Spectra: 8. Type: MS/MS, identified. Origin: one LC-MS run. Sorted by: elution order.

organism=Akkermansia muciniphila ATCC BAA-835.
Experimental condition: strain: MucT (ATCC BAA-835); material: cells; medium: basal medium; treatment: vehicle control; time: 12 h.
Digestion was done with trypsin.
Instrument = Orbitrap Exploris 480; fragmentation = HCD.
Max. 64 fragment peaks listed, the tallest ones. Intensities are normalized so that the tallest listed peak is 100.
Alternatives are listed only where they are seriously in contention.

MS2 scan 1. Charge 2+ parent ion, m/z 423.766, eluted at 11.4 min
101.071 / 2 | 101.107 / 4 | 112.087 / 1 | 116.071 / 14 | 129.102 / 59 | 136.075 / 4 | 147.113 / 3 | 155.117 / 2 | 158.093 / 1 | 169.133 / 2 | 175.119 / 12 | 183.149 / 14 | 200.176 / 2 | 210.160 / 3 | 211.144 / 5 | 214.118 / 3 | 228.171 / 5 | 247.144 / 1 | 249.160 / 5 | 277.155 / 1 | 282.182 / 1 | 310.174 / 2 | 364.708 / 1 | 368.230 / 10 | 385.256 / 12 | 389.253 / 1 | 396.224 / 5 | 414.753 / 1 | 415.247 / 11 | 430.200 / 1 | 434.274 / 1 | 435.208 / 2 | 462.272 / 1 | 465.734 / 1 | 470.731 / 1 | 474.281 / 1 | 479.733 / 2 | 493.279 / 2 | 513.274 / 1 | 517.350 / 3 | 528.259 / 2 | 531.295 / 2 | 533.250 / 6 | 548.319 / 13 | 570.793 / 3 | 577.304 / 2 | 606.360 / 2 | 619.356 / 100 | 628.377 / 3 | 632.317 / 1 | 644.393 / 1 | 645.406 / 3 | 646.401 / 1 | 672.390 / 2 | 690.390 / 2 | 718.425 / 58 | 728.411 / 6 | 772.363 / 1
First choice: KVAYPIR (confidence 0.99)
PTMs: none; Molecular formula: C40H67N11O9; Intensity explained: 60%; Backbone bonds with an ion: 5 of 6; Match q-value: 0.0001; Protein match: Acetolactate synthase (Amuc_1650, B2UM25); Organism: Akkermansia muciniphila
Explained peaks:
101.107: a1
112.087: Imm-R-NH3
136.075: Imm-Y
158.093: y1-NH3
175.119: y1
200.176: a2
210.160: b2-H2O
211.144: b2-NH3
228.171: b2
282.182: b3-NH3
368.230: y3-NH3
385.256: y3
415.247: precursor-NH3^2
434.274: a4
462.272: b4
531.295: y4-NH3
548.319: y4
619.356: y5
718.425: y6

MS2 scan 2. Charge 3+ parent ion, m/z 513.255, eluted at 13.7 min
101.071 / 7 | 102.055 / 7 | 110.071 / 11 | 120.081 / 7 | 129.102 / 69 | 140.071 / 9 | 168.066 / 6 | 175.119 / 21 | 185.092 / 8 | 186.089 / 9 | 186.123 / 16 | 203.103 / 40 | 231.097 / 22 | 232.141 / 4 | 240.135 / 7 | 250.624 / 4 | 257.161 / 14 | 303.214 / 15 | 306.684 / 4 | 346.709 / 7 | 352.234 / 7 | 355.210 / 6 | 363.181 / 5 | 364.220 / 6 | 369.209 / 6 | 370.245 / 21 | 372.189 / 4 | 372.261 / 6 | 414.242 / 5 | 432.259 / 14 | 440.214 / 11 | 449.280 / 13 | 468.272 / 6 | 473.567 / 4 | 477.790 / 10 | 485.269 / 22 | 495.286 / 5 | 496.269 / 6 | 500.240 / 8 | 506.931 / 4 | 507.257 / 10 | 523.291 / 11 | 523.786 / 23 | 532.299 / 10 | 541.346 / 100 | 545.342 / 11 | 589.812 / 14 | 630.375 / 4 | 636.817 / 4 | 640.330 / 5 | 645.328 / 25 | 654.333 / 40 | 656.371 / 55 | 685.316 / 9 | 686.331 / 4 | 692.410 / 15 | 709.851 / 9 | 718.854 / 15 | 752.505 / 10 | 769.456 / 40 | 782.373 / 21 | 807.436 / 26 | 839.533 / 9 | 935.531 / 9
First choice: TEEDQKDFLEKR (confidence 0.99)
PTMs: none; Molecular formula: C65H104N18O25; Intensity explained: 39%; Backbone bonds with an ion: 11 of 11; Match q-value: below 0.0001; Protein match: HlyD family efflux transporter periplasmic adaptor subunit (Amuc_0694, B2UPZ6); Organism: Akkermansia muciniphila
Explained peaks:
101.071: Imm-Q
102.055: Imm-E
120.081: Imm-F
175.119: y1
203.103: a2
231.097: b2
303.214: y2
346.709: y5^2
372.189: int DQK
414.242: y3-H2O
432.259: y3
468.272: y7^2
523.291: y8-H2O^2
523.786: y8-NH3^2
532.299: y8^2
545.342: y4
589.812: y9^2
645.328: y10-H2O^2
654.333: y10^2
692.410: y5
709.851: y11-H2O^2
718.854: y11^2
807.436: y6
935.531: y7
Probably mixed in: AGKIDPVIGR, 2+, precursor 513.31. Ions: y2 232.141, b3 257.161, b4 370.245, b5 485.269, y5 541.346, y6 656.371, y7 769.456

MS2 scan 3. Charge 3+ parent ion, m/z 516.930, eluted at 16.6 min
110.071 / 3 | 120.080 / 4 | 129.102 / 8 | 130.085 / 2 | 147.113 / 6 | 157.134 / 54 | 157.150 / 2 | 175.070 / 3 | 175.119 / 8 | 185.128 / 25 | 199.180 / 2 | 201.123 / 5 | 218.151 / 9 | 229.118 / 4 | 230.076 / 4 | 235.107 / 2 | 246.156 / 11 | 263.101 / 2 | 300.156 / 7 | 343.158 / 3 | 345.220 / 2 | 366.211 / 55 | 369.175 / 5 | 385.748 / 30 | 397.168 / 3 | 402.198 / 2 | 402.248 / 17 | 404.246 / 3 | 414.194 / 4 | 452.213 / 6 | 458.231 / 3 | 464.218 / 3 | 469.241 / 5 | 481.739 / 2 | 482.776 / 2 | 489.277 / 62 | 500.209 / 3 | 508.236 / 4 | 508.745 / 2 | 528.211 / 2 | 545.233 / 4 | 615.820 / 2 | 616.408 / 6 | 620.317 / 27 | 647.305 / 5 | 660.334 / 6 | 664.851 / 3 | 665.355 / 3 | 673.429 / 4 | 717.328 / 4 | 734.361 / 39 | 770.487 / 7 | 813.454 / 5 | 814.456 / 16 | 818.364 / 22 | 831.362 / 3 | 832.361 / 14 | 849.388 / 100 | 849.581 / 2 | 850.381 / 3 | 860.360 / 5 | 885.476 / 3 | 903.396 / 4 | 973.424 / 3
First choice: VRMQMGDLREASR (confidence 0.85); alternatively other (confidence 0.15)
PTMs: none; Molecular formula: C61H109N23O20S2; Intensity explained: 14%; Backbone bonds with an ion: 3 of 12; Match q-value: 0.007; Protein match: Uncharacterized protein (Amuc_1717, B2UMH9); Organism: Akkermansia muciniphila
Explained peaks:
120.080: b2-NH3^2
175.119: y1
366.211: y6^2
508.745: y9-H2O^2
647.305: y11^2
818.364: b7
Probably mixed in: ALDNMSGVAR, 2+, precursor 517.26. Ions: b2 185.128, y2 246.156, b3 300.156, y4 402.248, y5 489.277, y6 620.317, y7 734.361, y8 849.388

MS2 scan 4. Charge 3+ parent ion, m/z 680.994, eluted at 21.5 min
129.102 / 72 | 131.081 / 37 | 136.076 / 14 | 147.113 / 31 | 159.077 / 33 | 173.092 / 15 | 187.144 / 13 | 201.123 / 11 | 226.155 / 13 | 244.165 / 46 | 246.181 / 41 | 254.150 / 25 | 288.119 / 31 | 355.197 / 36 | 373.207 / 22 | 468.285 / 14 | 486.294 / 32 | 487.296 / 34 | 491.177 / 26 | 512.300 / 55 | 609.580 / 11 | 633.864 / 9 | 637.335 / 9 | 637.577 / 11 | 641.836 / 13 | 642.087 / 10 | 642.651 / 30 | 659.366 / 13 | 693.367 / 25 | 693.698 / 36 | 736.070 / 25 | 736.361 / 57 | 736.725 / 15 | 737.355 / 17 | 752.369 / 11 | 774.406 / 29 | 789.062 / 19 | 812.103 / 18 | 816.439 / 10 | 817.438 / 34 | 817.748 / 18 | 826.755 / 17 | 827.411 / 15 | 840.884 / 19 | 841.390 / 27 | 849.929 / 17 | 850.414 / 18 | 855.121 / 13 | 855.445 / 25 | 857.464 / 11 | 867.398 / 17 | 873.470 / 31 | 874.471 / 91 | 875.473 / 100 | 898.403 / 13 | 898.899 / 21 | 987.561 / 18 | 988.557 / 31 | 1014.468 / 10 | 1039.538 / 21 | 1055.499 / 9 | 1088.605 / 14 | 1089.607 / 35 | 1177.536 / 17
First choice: DPQSRPADFYKPDYDVK (confidence 0.90)
PTMs: none; Molecular formula: C92H133N23O30; Intensity explained: 24%; Backbone bonds with an ion: 9 of 16; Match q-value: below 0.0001; Protein match: beta-galactosidase (Amuc_0824, B2UQC2); Organism: Akkermansia muciniphila
Explained peaks:
129.102: y1-H2O
136.076: Imm-Y
147.113: y1
246.181: y2
642.651: y16^3
736.361: y6
752.369: b7
840.884: b14^2
841.390: b14^2+i
867.398: b8
898.403: b15^2
898.899: b15^2+i
1014.468: b9
1177.536: b10

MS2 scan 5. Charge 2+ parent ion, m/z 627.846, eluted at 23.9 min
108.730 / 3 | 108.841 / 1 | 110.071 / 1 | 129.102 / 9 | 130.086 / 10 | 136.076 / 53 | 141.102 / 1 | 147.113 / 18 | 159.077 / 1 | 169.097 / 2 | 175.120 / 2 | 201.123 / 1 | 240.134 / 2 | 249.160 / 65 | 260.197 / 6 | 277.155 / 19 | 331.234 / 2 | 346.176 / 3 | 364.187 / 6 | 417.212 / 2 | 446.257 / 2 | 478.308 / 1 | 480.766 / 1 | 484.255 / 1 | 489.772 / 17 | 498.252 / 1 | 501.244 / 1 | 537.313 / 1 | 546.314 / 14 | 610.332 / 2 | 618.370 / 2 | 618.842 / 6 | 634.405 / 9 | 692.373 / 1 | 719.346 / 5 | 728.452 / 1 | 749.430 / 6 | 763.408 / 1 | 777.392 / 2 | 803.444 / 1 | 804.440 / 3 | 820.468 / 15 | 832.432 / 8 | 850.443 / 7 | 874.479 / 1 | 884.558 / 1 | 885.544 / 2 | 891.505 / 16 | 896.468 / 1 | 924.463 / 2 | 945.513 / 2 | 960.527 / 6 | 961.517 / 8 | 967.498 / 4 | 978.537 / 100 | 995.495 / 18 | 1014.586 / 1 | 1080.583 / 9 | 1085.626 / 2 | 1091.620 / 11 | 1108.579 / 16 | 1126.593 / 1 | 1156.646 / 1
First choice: YLSAADRFAIK (confidence 0.99)
PTMs: none; Molecular formula: C58H91N15O16; Intensity explained: 89%; Backbone bonds with an ion: 10 of 10; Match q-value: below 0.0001; Protein match: L-glutamate gamma-semialdehyde dehydrogenase (Amuc_2066, B2UPA5); Organism: Akkermansia muciniphila
Explained peaks:
129.102: y1-H2O
130.086: y1-NH3
136.076: Imm-Y
147.113: y1
159.077: int SA
201.123: int LS
249.160: a2
260.197: y2
277.155: b2
331.234: y3
346.176: b3-H2O
364.187: b3
417.212: b4-H2O
446.257: y8^2
478.308: y4
480.766: y9-H2O^2
489.772: y9^2
498.252: b9^2
537.313: y10-H2O^2
546.314: y10^2
618.842: precursor-H2O^2
634.405: y5
749.430: y6
777.392: b7
803.444: y7-NH3
820.468: y7
874.479: y8-NH3
891.505: y8
896.468: a8
924.463: b8
960.527: y9-H2O
961.517: y9-NH3
967.498: a9
978.537: y9
995.495: b9
1080.583: a10
1091.620: y10
1108.579: b10

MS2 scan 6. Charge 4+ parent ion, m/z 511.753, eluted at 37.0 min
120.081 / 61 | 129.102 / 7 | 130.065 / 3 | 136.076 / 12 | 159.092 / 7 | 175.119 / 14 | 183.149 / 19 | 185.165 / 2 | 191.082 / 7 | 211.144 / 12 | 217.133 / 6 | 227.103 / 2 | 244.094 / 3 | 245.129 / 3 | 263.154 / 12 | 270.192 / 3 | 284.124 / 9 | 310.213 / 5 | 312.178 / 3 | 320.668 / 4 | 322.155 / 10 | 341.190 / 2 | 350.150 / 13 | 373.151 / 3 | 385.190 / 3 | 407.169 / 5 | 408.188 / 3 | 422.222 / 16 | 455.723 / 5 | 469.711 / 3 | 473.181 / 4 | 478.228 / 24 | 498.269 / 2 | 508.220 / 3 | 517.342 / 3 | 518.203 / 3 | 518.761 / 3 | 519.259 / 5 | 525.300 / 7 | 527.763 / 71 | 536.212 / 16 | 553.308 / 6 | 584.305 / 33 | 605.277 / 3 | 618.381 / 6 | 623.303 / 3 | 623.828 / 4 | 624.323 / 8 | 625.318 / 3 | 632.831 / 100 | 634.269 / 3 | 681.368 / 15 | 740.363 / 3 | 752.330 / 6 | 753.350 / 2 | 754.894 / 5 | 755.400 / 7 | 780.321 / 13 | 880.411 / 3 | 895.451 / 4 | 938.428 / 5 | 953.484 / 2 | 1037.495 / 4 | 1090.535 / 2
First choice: YWGEPFPIVWEDGRHR (confidence 0.99)
PTMs: none; Molecular formula: C97H130N26O24; Intensity explained: 82%; Backbone bonds with an ion: 12 of 15; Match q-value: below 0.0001; Protein match: Leucine--tRNA ligase (leuS, B2UM29); Organism: Akkermansia muciniphila
Explained peaks:
120.081: Imm-F
136.076: Imm-Y
159.092: Imm-W
175.119: y1
183.149: int PI-CO
211.144: int PI
217.133: int PF-CO
227.103: int EP
245.129: int PF
263.154: y4^2
284.124: int GEP
310.213: int PIV
312.178: y2
320.668: y5^2
322.155: a2
350.150: b2
373.151: int WGE
385.190: y6^2
407.169: b3
422.222: y10^3
469.711: y7-NH3^2
478.228: y7^2
508.220: a4
518.203: b4-H2O
518.761: y8-H2O^2
525.300: y4
527.763: y8^2
536.212: b4
584.305: y9^2
623.303: y5-NH3
623.828: y10-H2O^2
624.323: y10-NH3^2
632.831: y10^2
740.363: int PIVWED
754.894: y12^2
755.400: y12^2+i
938.428: y7-NH3
1037.495: y8-NH3

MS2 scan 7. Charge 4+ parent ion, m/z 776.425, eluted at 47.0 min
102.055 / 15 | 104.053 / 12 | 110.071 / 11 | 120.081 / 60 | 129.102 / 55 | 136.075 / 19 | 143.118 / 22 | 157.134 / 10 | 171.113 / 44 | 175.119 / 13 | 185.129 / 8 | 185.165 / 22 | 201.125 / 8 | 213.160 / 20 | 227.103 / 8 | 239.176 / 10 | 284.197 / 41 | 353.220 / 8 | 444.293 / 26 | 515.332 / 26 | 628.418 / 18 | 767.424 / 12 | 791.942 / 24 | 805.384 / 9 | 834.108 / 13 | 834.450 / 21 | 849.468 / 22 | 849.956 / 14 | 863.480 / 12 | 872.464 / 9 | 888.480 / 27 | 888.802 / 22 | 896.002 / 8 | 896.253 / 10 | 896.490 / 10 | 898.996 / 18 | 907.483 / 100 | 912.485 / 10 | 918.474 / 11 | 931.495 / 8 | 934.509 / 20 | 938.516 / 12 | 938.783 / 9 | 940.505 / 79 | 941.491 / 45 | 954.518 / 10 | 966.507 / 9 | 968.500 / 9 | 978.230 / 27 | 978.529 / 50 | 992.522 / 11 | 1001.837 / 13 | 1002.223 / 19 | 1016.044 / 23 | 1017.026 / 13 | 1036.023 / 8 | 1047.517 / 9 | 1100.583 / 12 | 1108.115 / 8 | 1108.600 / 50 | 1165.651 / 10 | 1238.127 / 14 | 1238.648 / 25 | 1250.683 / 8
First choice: VAIVGYGNIGKYAVDALRAAPDMELAGIVR (confidence 0.99)
PTMs: none; Molecular formula: C139H228N38O40S; Intensity explained: 54%; Backbone bonds with an ion: 16 of 29; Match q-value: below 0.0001; Protein match: Meso-diaminopimelate D-dehydrogenase (Amuc_0581, B2UPE1); Organism: Akkermansia muciniphila
Explained peaks:
102.055: Imm-E
104.053: Imm-M
136.075: Imm-Y
143.118: a2
157.134: int AI-CO
171.113: b2
175.119: y1
185.129: int AI
185.165: int IV-CO
213.160: int IV
284.197: b3
444.293: y4
515.332: y5
628.418: y6
791.942: y15^2
834.108: y24^3
834.450: y24^3+i
849.468: y16^2
898.996: y17^2
907.483: y26^3
934.509: y18^2
940.505: y27^3
1016.044: y19^2
1100.583: y10
1108.115: b22^2
1108.600: y21^2
1238.127: b24^2
1250.683: y24^2

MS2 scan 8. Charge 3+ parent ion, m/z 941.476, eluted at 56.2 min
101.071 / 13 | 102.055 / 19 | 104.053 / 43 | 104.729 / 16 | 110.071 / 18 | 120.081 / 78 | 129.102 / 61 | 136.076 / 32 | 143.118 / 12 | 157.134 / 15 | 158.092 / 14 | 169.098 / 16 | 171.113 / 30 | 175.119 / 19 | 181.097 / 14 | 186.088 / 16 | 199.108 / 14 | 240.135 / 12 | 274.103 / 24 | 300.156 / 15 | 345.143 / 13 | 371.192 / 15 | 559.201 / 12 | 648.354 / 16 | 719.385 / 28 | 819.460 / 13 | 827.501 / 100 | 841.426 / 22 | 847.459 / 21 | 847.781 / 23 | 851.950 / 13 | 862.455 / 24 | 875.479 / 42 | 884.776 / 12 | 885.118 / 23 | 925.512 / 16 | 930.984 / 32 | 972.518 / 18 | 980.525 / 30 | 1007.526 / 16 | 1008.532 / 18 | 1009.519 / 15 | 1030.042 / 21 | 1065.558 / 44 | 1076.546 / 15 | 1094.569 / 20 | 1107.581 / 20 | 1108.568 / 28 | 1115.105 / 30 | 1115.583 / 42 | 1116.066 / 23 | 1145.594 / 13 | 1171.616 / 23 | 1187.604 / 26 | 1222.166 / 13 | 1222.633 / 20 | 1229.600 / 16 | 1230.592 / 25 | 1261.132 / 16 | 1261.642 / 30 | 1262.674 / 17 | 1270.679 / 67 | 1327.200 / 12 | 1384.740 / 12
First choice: VAMFGEDIVHGLGAWISLMDRYSVR (confidence 0.90)
PTMs: none; Molecular formula: C127H196N34O35S2; Intensity explained: 34%; Backbone bonds with an ion: 8 of 24; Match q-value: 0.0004; Protein match: Adenylosuccinate lyase (Amuc_1941, B2UNN8); Organism: Akkermansia muciniphila
Explained peaks:
102.055: Imm-E
104.053: Imm-M
110.071: Imm-H
120.081: Imm-F
136.076: Imm-Y
143.118: a2
158.092: y1-NH3
171.113: b2
175.119: y1
862.455: y15^2
884.776: y23^3
885.118: y23^3+i
930.984: y16^2
980.525: y17^2
1094.569: y19^2
1108.568: y9-H2O
1187.604: y21^2
1222.633: y10-NH3
1261.132: y22^2
1261.642: y22^2+i
Probably mixed in: SDAAPAFGGIENVPTTAITMGVATIMGAR, 3+, precursor 940.48. Ions: b3 274.103, b4 345.143, y6 648.354, y7 719.385, y9 875.479